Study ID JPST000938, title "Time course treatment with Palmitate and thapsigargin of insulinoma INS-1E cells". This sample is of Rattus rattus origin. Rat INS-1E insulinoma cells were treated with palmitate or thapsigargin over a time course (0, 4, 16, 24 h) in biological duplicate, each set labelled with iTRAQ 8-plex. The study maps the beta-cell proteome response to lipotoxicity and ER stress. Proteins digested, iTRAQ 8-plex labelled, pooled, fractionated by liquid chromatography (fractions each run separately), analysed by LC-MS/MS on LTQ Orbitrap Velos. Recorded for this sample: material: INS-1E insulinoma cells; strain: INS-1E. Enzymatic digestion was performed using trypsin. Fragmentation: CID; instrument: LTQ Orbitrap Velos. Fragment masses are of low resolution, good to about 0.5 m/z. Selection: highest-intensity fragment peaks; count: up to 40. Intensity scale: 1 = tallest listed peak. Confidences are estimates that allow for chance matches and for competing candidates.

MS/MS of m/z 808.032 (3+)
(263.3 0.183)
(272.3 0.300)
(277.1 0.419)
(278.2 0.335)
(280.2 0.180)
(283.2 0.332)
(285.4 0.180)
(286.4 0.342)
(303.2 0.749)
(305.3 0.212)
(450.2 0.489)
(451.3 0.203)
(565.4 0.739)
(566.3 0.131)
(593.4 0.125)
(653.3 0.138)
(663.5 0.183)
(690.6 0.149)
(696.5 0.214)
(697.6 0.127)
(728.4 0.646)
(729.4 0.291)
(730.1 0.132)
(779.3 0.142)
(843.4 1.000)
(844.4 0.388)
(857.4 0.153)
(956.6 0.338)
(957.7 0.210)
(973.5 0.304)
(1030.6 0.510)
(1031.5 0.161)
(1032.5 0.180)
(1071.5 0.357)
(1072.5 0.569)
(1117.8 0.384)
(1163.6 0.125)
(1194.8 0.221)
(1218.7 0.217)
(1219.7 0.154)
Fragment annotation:
| m/z | ion |
|---|---|
| 843.4 | y6 |
| 303.2 | y2 |
| 565.4 | y4 |
| 728.4 | y5 |
| 1030.6 | b7 |
| 450.2 | y3 |
| 844.4 | y6 isotope |
| 1071.5 | y8 |
| 956.6 | y7 |
| 283.2 | y4 2+ |
| 973.5 | b6 |
| 729.4 | y5 isotope |
| 1218.7 | y9 |
| 957.7 | y7 isotope |
| 451.3 | y3 isotope |
| 663.5 | b4 |
| 1031.5 | b7 isotope |
| 1219.7 | y9 isotope |
| 653.3 | y10 2+ |
| 566.3 | y4 isotope |
Putative IDs: {"(+304.21)-SAAEM(+15.99)YGSSFDLDYDFQR": "almost certain, 99%"}
Molecular formula: C99[13C]7H152N25[15N]O37S; Cleavages seen: 12 of 17; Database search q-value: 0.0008; Protein: Heterogeneous nuclear ribonucleoprotein C (Hnrnpc, G3V9R8); Protein positions: 100-117